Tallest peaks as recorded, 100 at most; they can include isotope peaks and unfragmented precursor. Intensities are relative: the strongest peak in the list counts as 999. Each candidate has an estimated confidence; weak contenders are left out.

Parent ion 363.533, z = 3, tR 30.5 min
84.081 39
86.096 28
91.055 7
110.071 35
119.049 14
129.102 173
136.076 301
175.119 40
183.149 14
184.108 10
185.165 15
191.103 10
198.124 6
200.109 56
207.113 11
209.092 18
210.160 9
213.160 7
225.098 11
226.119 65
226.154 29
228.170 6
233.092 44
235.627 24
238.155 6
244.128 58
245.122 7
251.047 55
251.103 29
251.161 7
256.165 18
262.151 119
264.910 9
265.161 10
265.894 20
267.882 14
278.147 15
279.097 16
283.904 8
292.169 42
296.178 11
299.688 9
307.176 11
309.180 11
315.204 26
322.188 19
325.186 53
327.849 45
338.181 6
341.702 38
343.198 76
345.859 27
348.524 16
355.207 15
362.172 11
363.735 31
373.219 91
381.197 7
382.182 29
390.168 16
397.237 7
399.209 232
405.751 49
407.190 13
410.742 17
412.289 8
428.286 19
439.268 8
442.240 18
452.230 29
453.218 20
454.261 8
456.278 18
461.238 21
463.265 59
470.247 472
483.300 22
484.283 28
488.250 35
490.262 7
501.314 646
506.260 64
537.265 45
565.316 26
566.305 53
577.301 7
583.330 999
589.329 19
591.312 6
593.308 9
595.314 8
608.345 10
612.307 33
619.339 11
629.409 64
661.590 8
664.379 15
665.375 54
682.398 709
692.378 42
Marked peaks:
y(1) +R	175.12
y(2) +S	262.15
y(3) +H	399.21
y(3)(2+)	200.11
y(4) +A	470.25
y(4)(2+)	235.63
y(5) +L	583.33
y(5)(2+)	292.17
y(6) +V	682.40
y(6)(2+)	341.70
y(7)(2+) +K	405.75
y(8)(2+) +D	463.27
y(8)(3+)	309.18
b(2) +YD	279.10
b(3) +K	407.19
b(4) +V	506.26
b(5) +L	619.34
y(2)-NH3	245.12
y(3)-H2O	381.20
y(3)-NH3	382.18
y(3)-H2O(2+)	191.10
y(4)-NH3	453.22
y(5)-H2O	565.32
y(5)-NH3	566.31
y(6)-NH3	665.38
y(7)-NH3(2+)	397.24
y(8)-H2O(2+)	454.26
b(3)-NH3	390.17
b(4)-H2O	488.25
a(2)	251.10
int(VL-CO)	185.17
int(VL)	213.16
int(HS)	225.10
int(KV)	228.17
int(DK)	244.13
int(LAH)	322.19
int(DKV)	343.20
int(KVLA)	412.29
int(DKVL)	456.28
immonium K-NH3	84.08
immonium L/I	86.10
immonium H	110.07
immonium Y	136.08
Sequence: YDKVLAHSR (confidence 0.99)
Modified residues: none; Calculated mass: 1087.5774 Da; Protein: Periostin (Postn, Q62009); Taxon: Mus musculus; Neutral mass: 1087.577 Da; Termini: one end was not made by the enzyme; Order not fixed by the main ion series: none

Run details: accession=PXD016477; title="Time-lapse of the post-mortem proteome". Species of origin: Mus musculus. The sample: strain: CBB6F1; material: mandible (dentary); genotype: wild type; treatment: post-mortem at 21 °C; time: 24 h post-mortem. Cleavage enzyme: trypsin. Data acquired on Q Exactive.